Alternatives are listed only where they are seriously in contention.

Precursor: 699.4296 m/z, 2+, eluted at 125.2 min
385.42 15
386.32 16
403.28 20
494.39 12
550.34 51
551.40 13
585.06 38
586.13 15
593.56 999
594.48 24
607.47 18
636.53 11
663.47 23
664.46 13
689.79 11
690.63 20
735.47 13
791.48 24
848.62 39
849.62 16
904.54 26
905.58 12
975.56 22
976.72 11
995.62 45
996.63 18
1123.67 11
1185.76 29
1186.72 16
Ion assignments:
403.28 y3
550.34 y4
663.47 y5
791.48 y6
904.54 y7
975.56 y8
1185.76 y10
593.56 y10++
494.39 b5
607.47 b6
735.47 b7
848.62 b8
995.62 b9
690.63 precursor-H2O++
551.40 y4 isotope
664.46 y5 isotope
849.62 b8 isotope
905.58 y7 isotope
976.72 y8 isotope
996.63 b9 isotope
1186.72 y10 isotope
Ranking: {"LVPIAIQLFQQK": "very strong"}
Modified residues: none
Calculated monoisotopic mass: 1396.8442 Da
Precursor mass error: +0.3 ppm
Intensity explained: 91%
Bond coverage: 7 of 11
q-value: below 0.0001
Neutral mass: 1396.845 Da
Residues whose order the peaks leave open: L1-V2, P3-I4, Q10-K12

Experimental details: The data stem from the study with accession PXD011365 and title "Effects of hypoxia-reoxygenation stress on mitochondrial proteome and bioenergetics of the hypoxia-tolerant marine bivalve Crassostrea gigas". Sample source (organism): Magallana gigas. Conditions of this sample: material: gill mitochondria; extract: phosphoprotein-enriched mitochondrial proteins. The proteins were cleaved with trypsin. How were the ions fragmented? By CID. Fragment m/z values are accurate only to about 0.5.